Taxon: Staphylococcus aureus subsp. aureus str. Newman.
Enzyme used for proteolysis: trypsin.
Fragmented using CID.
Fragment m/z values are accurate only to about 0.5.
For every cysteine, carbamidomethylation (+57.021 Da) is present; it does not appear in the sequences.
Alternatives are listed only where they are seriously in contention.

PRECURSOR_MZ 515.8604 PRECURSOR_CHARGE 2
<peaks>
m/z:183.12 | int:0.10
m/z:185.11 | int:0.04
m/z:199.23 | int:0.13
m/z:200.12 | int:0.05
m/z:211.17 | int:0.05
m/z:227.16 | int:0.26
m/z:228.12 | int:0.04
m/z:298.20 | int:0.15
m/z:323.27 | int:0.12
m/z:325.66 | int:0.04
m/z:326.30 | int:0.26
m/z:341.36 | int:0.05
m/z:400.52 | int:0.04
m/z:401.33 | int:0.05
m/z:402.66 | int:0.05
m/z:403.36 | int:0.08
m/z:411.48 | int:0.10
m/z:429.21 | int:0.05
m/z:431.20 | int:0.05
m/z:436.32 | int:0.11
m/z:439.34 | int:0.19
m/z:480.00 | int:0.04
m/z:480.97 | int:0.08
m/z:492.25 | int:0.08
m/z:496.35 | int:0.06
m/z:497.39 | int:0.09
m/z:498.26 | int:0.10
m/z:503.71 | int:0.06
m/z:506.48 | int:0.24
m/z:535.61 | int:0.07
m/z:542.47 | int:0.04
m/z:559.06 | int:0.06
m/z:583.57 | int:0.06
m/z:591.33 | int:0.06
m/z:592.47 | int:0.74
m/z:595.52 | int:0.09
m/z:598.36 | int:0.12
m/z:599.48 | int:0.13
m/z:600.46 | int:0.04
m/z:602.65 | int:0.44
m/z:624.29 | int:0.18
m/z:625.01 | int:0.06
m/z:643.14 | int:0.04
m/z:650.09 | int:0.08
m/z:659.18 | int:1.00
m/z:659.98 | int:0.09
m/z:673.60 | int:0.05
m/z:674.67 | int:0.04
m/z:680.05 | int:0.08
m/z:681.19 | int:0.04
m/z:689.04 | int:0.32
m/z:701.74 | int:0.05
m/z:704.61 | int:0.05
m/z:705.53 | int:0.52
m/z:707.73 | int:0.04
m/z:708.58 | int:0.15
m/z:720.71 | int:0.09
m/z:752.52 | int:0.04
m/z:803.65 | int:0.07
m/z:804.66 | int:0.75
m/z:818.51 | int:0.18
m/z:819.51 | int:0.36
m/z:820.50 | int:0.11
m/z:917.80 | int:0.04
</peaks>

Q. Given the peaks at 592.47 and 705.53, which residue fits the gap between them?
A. Peak-to-peak difference 113.06; matches leucine or isoleucine (L/I), residue mass 113.08.

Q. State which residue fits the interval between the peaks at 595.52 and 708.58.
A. Here the gap is 113.06, a match for leucine or isoleucine (L/I) with its residue mass of 113.08.

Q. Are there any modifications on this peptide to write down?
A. Yes, report a heavy SILAC label on K10.

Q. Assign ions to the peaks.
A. [(199.23, "a2+"), (227.16, "b2+"), (298.20, "a3+"), (323.27, "y3+"), (326.30, "b3+"), (411.48, "a4+"), (436.32, "y4+"), (439.34, "b4+"), (496.35, "b5+"), (592.47, "y6+"), (595.52, "b6+"), (705.53, "y7+"), (708.58, "b7+"), (804.66, "y8+"), (917.80, "y9+")]

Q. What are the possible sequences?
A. ILVLGVLPAK[+8.0142]
Confidence: confident

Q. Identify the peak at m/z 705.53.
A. The peak at m/z 705.53 belongs to y7+, i.e. the last 7 residues (LGVLPAK), charge 1+.